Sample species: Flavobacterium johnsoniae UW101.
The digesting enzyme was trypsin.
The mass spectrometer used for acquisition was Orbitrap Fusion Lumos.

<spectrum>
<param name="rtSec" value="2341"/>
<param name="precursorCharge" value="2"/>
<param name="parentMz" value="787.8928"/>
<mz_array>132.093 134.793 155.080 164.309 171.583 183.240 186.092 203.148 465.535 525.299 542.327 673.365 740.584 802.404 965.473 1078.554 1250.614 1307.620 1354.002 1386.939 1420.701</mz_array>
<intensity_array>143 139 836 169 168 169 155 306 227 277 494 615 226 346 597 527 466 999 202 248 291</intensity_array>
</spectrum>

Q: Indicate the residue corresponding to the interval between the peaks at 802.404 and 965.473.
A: The peaks are 163.069 apart, matching tyrosine (Y) with residue mass 163.063.

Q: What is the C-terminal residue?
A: R = arginine.

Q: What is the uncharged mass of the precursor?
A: 1573.771 Da = 2 × (m/z − 1.00728).

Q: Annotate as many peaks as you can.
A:
155.080,b2
203.148,y1
525.299,y4-NH3
542.327,y4
673.365,y5
802.404,y6
965.473,y7
1078.554,y8
1250.614,y10
1307.620,y11
1420.701,y12

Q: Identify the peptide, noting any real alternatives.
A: GPIGGDLYEMPLER[Dimethyl]
ID confidence: probable

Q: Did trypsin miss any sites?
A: Zero missed sites.

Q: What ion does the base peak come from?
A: m/z: 1307.620 | Ion: y11 | Description: the last 11 residues (GGDLYEMPLER), charge 1+